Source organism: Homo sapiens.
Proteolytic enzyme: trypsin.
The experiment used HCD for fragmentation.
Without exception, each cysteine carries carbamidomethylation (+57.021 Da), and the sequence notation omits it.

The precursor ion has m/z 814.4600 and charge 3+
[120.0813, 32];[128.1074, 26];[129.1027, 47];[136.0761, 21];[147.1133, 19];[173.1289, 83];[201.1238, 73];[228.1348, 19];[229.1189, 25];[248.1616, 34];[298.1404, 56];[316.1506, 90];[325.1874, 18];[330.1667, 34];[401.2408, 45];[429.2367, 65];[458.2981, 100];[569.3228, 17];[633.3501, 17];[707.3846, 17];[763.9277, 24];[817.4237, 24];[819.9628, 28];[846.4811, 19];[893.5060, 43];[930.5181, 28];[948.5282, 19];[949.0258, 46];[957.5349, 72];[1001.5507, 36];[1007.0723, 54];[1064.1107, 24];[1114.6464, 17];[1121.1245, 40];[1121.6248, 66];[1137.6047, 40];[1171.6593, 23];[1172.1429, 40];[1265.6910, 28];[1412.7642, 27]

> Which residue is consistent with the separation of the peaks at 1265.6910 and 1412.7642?
Peak-to-peak difference 147.0732; matches phenylalanine (F), residue mass 147.0684.

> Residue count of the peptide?
A total of 20 residues.

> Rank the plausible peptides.
- VTDLVQFLLFKYQMKEPITK, 0.99

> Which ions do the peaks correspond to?
* 120.0813 = imm F
* 129.1027 = y1-H2O
* 136.0761 = imm Y
* 147.1133 = y1
* 173.1289 = a2
* 201.1238 = b2
* 228.1348 = internal-VQ
* 229.1189 = internal-DL
* 248.1616 = y2
* 298.1404 = b3-H2O
* 316.1506 = b3
* 330.1667 = internal-TDL
* 401.2408 = a4
* 429.2367 = b4
* 458.2981 = y4
* 633.3501 = y10++
* 819.9628 = y13++
* 846.4811 = y7
* 893.5060 = y14++
* 948.5282 = y15-H2O++
* 949.0258 = y15-NH3++
* 957.5349 = y15++
* 1007.0723 = y16++
* 1121.1245 = y18++
* 1121.6248 = y18++ isotope
* 1137.6047 = y9
* 1171.6593 = y19++
* 1265.6910 = y10
* 1412.7642 = y11